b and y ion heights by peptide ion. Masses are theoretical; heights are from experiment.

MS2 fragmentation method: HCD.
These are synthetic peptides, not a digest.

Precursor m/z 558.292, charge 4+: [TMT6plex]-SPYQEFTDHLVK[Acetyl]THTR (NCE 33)
175.119  19 <y1>
207.116  4 <y3++>
276.167  11 <y2>
317.202  71 <b1>
342.693  3 <y5++>
345.202  5 <y8+++>
392.227  3 <y6++>
413.226  16 <y3>
414.255  14 <b2>
417.226  5 <y10+++>
448.769  7 <y7++>
466.249  16 <y11+++>
514.273  28 <y4>
517.299  32 <y8++>
574.812  19 <y9++>
577.318  100 <b3>
625.336  32 <y10++>
684.379  31 <y5>
698.870  40 <y11++>
705.377  24 <b4>
763.392  32 <y12++>
783.447  32 <y6>
834.419  18 <b5>
896.531  17 <y7>

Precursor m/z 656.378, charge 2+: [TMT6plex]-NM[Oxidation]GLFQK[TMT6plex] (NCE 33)
344.213  100 <b1>
376.276  94 <y1>
491.249  26 <b2>
504.334  56 <y2>
548.270  12 <b3>
651.403  83 <y3>
661.354  30 <b4>
764.487  13 <y4>
808.422  11 <b5>
821.508  46 <y5>
936.481  11 <b6>
968.544  11 <y6>

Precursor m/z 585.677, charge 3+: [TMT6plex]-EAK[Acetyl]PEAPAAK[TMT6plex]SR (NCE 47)
175.119  31 <y1>
262.151  5 <y2>
300.681  7 <b3++>
359.213  46 <b1>
429.772  16 <y6++>
430.250  40 <b2>
465.290  18 <y7++>
578.338  19 <y9++>
600.355  100 <b3>
690.446  5 <y4>
761.483  5 <y5>
826.451  20 <b5>
858.536  28 <y6>
897.488  9 <b6>
929.573  14 <y7>
1058.616  5 <y8>
1155.668  27 <y9>

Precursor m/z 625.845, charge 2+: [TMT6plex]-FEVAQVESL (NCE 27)
132.102  12 <y1>
219.134  49 <y2>
348.177  8 <y3>
447.245  4 <y4>
506.281  5 <b2>
575.304  1 <y5>
605.350  20 <b3>
676.387  27 <b4>
804.445  100 <b5>
903.514  41 <b6>
1032.556  41 <b7>
1119.588  3 <b8>

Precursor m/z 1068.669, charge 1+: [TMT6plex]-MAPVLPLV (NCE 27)
328.223  12 <y3>
361.211  7 <b1>
432.248  28 <b2>
441.307  3 <y4>
529.301  2 <b3>
628.369  30 <b4>
637.428  9 <y6>
708.465  5 <y7>
741.453  100 <b5>
838.506  2 <b6>
951.590  11 <b7>

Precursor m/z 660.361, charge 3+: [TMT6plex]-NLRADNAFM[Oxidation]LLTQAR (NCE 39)
175.119  29 <y1>
246.156  5 <y2>
307.203  9 <b3++>
342.721  3 <b4++>
344.213  7 <b1>
374.215  9 <y3>
400.235  100 <b5++>
457.256  15 <b6++>
475.262  20 <y4>
492.775  21 <b7++>
566.309  24 <b8++>
588.346  21 <y5>
639.827  17 <b9++>
696.369  8 <b10++>
701.430  18 <y6>
752.911  3 <b11++>
799.462  2 <b5>
803.435  1 <b12++>
848.466  2 <y7>
913.505  3 <b6>
984.542  3 <b7>
1131.611  2 <b8>

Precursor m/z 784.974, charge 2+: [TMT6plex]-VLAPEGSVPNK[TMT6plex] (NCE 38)
329.239  74 <b1>
376.276  24 <y1>
442.323  73 <b2>
490.319  4 <y2>
513.360  59 <b3>
528.798  2 <y8++>
587.371  100 <y3>
686.440  6 <y4>
739.455  4 <b5>
773.472  2 <y5>
796.477  3 <b6>
830.493  7 <y6>
883.509  10 <b7>
959.536  2 <y7>
982.577  7 <b8>
1056.589  22 <y8>
1127.626  6 <y9>
1240.710  4 <y10>

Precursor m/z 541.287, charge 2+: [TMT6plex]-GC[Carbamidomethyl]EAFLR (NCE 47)
175.119  100 <y1>
287.192  9 <b1>
288.203  10 <y2>
435.271  4 <y3>
447.222  36 <b2>
506.309  22 <y4>
576.265  94 <b3>
635.351  3 <y5>
647.302  70 <b4>
794.370  12 <b5>
795.382  9 <y6>

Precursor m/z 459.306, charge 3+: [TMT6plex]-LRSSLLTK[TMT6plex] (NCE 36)
239.165  3 <y2++>
250.181  19 <b2++>
293.697  4 <b3++>
295.707  2 <y3++>
337.213  16 <b4++>
343.254  8 <b1>
376.276  56 <y1>
393.755  12 <b5++>
450.297  14 <b6++>
477.323  100 <y2>
500.821  7 <b7++>
586.387  4 <b3>
590.407  43 <y3>
673.419  3 <b4>
703.492  8 <y4>
786.503  8 <b5>
790.524  7 <y5>
877.556  7 <y6>
899.588  7 <b6>
1000.635  3 <b7>

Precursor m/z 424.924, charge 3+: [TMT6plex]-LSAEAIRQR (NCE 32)
175.119  67 <y1>
230.143  2 <y3++>
286.685  3 <y4++>
303.178  23 <y2>
322.204  79 <y5++>
343.254  4 <b1>
386.725  3 <y6++>
422.243  10 <y7++>
430.286  65 <b2>
459.279  3 <y3>
485.798  27 <b7++>
501.323  83 <b3>
549.827  38 <b8++>
572.363  4 <y4>
630.366  100 <b4>
701.403  42 <b5>
772.442  5 <y6>
814.487  6 <b6>
843.480  5 <y7>

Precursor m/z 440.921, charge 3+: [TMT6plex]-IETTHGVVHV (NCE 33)
118.086  7 <y1>
255.145  29 <y2>
324.185  17 <y6++>
343.254  8 <b1>
354.214  11 <y3>
374.709  2 <y7++>
406.229  19 <b5++>
425.233  1 <y8++>
434.740  100 <b6++>
453.282  2 <y4>
472.297  39 <b2>
484.274  64 <b7++>
489.754  1 <y9++>
510.303  20 <y5>
533.808  33 <b8++>
573.345  18 <b3>
602.338  3 <b9++>
647.362  6 <y6>
674.392  25 <b4>
811.451  2 <b5>
868.473  2 <b6>
967.541  3 <b7>
1066.609  4 <b8>